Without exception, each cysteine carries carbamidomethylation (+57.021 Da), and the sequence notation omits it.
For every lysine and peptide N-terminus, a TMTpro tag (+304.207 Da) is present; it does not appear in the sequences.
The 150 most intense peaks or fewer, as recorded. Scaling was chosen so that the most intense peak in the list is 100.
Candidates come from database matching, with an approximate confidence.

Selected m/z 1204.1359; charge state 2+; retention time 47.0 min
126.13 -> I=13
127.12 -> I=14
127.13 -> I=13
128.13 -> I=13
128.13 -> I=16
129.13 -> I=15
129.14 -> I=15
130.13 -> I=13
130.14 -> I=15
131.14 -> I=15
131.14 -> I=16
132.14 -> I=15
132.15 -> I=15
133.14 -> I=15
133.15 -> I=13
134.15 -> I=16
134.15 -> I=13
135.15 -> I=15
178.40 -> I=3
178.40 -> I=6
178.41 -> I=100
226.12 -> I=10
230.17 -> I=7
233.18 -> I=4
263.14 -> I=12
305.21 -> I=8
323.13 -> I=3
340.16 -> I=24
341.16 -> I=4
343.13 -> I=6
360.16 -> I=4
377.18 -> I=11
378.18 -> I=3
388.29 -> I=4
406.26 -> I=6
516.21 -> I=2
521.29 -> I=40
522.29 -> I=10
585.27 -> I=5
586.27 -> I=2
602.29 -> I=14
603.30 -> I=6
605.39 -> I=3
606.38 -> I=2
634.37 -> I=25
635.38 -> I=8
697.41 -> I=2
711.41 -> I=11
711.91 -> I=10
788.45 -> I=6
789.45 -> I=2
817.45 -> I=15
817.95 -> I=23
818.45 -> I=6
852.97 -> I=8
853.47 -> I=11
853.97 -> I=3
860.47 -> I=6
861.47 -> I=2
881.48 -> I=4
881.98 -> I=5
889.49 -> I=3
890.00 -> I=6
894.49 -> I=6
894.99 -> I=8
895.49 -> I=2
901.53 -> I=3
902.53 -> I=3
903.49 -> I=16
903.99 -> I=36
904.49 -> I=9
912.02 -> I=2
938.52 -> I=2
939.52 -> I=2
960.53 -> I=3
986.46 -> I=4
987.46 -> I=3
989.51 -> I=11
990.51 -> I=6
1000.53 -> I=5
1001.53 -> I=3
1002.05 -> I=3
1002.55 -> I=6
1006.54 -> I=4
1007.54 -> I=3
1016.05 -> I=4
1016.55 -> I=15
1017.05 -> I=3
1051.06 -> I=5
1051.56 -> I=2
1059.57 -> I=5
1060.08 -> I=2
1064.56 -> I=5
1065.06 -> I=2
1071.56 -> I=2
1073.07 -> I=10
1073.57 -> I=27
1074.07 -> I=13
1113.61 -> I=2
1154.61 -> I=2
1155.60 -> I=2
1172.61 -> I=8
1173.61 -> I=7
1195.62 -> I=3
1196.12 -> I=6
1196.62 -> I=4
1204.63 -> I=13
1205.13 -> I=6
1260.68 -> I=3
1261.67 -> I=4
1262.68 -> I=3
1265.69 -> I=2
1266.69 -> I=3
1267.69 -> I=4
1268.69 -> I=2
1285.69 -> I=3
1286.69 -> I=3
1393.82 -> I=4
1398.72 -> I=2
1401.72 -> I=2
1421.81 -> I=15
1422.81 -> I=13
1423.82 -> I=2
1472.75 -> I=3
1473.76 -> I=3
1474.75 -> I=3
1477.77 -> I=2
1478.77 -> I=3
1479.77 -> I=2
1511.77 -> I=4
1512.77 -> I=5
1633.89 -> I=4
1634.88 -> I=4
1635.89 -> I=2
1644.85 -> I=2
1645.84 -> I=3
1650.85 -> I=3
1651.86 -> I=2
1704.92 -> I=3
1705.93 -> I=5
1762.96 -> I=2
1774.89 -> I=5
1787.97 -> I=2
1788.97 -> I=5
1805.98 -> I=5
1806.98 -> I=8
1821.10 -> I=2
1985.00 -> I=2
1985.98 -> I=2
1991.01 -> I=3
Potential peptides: {"TDLPEEKPDATPQNPF": 0.99}
Chemical formula: C95[13C]14H169N21[15N]4O35 | Calculated mass: 2406.2564 Da | Precursor error: +0.4 ppm | Matched intensity: 60% | Backbone bonds with an ion: 11 of 15 | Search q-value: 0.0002
Labelled peaks:
- b2, 521.29
- b3, 634.37
- int PQN, 340.16
- b9^2 M+1, 817.95
- reporter, 131.14
- b11^2, 903.49
- reporter, 128.13
- reporter, 134.15
- reporter, 132.15
- reporter, 135.15
- reporter, 132.14
- reporter, 129.13
- reporter, 131.14
- reporter, 133.14
- reporter, 129.14
- b7, 1421.81
- b9^2, 817.45
- reporter, 130.14
- reporter, 127.12
- y5, 602.29
- reporter, 130.13
- b7 M+1, 1422.81
- reporter, 126.13
- reporter, 127.13
- reporter, 128.13
- reporter, 134.15
- reporter, 133.15
- y2, 263.14
- y3, 377.18
- b10^2 M+1, 853.47
- b6, 989.51
- b2 M+1, 522.29
- b14^2, 1073.07
- b11 M+1, 1806.98
- tag ion, 305.21
- b3 M+1, 635.38
- b11-H2O^2 M+1, 894.99
- b10^2, 852.97
- p-NH3^2 M+1, 1196.12
- b11-H2O^2, 894.49
- y5 M+1, 603.30
- b5, 860.47
- int PEEK, 788.45
- b9^2 M+2, 818.45
- b6 M+1, 990.51
- b1, 406.26
- b10 M+1, 1705.93
- b11, 1805.98
- int PEEKPD, 1000.53
- y5-NH3, 585.27
- b14-NH3^2, 1064.56
- b9, 1633.89
- b13^2, 1016.05
- int PQN M+1, 341.16
- y9, 986.46
- y3-NH3, 360.16
- b9 M+1, 1634.88
- a7, 1393.82
- p-NH3^2 M+2, 1196.62
- p-NH3^2, 1195.62
- y3 M+1, 378.18
- b10^2 M+2, 853.97
- y9 M+1, 987.46
- b10, 1704.92
- int PEEKPD M+1, 1001.53
- b5 M+1, 861.47
- a3, 606.38
- int PEEK M+1, 789.45
- b14-NH3^2 M+1, 1065.06
- y10-NH3, 1401.72
- y5-NH3 M+1, 586.27
- b11-H2O^2 M+2, 895.49
- b7 M+2, 1423.82
- b9 M+2, 1635.89
- b11-H2O, 1787.97
- y15-NH3, 1985.00

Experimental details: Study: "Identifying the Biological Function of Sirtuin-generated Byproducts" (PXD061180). The origin of the sample is Homo sapiens. Conditions of this sample: strain: HCT116; material: cell lysate; extract: soluble fraction after 48-58 °C heat gradient; multiplexed treatments: water control, O-acetyl-ADP-ribose, ADP-ribose, nicotinamide, NAD, AMP (1 mM each). The enzyme used for digestion was trypsin. Instrument: Orbitrap Fusion Lumos (fragmentation by HCD).